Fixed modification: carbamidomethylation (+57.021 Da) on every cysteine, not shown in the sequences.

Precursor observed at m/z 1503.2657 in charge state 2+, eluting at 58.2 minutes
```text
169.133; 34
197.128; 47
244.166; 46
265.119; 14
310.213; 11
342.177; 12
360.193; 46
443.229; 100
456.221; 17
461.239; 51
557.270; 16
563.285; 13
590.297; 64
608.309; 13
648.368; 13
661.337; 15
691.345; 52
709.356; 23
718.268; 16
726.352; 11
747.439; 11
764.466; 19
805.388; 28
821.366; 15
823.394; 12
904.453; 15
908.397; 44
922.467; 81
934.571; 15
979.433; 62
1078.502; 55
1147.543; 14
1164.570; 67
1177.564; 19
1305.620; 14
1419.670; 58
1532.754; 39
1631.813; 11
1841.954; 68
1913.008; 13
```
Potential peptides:
#1 [+26.0157]-AVYTFTNVGNAPLVINQVVASCGCTVPK	90%
Modified residues: an acetaldehyde adduct on the N-terminus
Explained intensity: 90%
Cleavages seen: 20 of 27
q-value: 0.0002
Labelled peaks: 169.133 is a2; 197.128 is b2; 244.166 is y2; 265.119 is int YT; 310.213 is int PLV; 342.177 is b3-18; 360.193 is b3; 443.229 is b4-18; 461.239 is b4; 590.297 is b5-18; 608.309 is b5; 661.337 is y6; 691.345 is b6-18; 709.356 is b6; 805.388 is b7-18; 821.366 is y7; 823.394 is b7; 904.453 is b8-18; 908.397 is y8; 922.467 is b8; 979.433 is y9; 1078.502 is y10; 1147.543 is b11-17; 1164.570 is b11; 1177.564 is y11; 1305.620 is y12; 1419.670 is y13; 1532.754 is y14; 1631.813 is y15; 1841.954 is y17; 1913.008 is y18

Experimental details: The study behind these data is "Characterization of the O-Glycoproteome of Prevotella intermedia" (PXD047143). The sample under study is from Prevotella intermedia ATCC 25611 = DSM 20706. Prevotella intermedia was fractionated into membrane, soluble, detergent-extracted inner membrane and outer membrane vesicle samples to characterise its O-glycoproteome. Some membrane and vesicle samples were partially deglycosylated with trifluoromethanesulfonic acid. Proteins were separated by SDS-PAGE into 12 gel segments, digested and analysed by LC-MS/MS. Experimental condition: strain: ATCC 25611. The peptides result from digestion with trypsin. Acquisition was done on Orbitrap Fusion Lumos.